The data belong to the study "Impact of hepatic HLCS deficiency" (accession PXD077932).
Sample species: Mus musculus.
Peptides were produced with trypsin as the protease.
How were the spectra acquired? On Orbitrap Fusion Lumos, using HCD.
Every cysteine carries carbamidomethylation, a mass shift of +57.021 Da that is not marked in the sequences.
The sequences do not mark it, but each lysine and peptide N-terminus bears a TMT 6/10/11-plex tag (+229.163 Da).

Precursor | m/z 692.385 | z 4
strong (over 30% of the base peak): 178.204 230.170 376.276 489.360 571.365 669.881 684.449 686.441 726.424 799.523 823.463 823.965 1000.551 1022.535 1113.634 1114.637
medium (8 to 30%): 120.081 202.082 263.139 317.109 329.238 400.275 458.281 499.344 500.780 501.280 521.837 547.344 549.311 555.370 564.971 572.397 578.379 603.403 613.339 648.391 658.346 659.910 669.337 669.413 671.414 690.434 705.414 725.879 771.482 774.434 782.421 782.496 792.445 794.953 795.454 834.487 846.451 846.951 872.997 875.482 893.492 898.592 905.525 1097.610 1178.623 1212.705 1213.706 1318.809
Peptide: no peptide assigned